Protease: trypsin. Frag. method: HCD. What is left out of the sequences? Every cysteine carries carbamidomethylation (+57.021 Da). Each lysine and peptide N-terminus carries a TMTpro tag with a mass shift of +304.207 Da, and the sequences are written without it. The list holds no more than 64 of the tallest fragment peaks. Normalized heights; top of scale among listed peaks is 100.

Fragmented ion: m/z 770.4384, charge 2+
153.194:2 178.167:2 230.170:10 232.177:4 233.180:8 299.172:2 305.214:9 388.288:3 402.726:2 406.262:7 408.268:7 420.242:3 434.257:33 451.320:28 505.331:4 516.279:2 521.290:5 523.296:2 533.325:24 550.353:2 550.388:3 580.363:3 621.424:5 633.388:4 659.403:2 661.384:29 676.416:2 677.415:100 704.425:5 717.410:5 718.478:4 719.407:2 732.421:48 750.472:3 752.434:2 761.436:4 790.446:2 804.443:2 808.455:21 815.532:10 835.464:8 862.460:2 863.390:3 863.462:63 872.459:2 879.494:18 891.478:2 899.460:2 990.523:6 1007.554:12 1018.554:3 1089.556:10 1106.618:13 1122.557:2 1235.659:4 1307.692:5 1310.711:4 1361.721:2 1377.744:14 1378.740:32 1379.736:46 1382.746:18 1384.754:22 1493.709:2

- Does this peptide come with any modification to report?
  None.

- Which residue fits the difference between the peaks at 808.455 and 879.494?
  Gap of 71.039 observed, consistent with residue mass 71.037 for alanine (A).

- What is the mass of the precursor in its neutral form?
  Taking the proton mass 1.00728 off the m/z and then multiplying by 2 gives 1538.862 Da.

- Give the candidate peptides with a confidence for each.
  EVQAMPEK
P(correct): 0.99

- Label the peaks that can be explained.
  677.415	y3
863.462	b5
732.421	b4
434.257	b1
661.384	b3
451.320	y1
533.325	b2
808.455	y4
879.494	y5
1106.618	y7
1007.554	y6
1089.556	b7
305.214	tag ion
835.464	a5
406.262	a1
990.523	y6-NH3
704.425	a4
505.331	a2
633.388	a3
761.436	precursor-H2O++
580.363	y2
790.446	y4-H2O
862.460	y5-NH3
659.403	y3-H2O
299.172	int VQA

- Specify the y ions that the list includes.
  y1, y2, y3, y4, y5, y6 and y7.

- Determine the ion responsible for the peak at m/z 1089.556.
  That's b7 at m/z 1089.556, in other words the first 7 residues (EVQAMPE), charge 1+.